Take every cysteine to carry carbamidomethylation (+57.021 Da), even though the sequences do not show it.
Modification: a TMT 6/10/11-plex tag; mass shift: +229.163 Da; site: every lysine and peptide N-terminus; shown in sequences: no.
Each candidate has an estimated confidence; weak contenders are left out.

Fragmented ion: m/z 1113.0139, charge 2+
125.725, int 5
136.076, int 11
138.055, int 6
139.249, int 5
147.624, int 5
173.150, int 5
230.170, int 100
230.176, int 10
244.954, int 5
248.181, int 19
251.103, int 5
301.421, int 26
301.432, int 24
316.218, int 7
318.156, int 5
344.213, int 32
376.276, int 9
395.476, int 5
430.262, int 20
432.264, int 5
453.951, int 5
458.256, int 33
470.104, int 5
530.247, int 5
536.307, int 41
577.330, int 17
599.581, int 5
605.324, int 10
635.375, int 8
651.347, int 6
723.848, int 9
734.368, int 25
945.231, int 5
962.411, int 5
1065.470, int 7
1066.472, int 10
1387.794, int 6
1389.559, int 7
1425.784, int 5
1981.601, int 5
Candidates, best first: {"NNFESEDYCMAVCK": "secure"}
Mods: only the fixed ones; Chemical formula: C88[13C]8H147N21[15N]2O31S3; Mass error: +5.7 ppm; Matched intensity: 61%; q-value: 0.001; Neutral mass: 2224.013 Da
Peak labels:
ion	m/z
imm Y	136.08
tag ion	230.17
a1	316.22
b1	344.21
y1	376.28
a2	430.26
b2	458.26
y2	536.31
a3	577.33
b3	605.32
y3	635.38
b4	734.37
b7	1065.47

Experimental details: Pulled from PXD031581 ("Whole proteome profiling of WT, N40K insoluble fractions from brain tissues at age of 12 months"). This sample is of Mus musculus origin. Conditions of this sample: run type: fraction series; material: hippocampus; time: 12 months of age; extract: RIPA-insoluble fraction (8 M urea, 2% SDS); tmt mix: wild type and N40K transgenic; fraction: 35. Protease for the digest: trypsin. Instrument used: Q Exactive HF. Fragmentation used: HCD.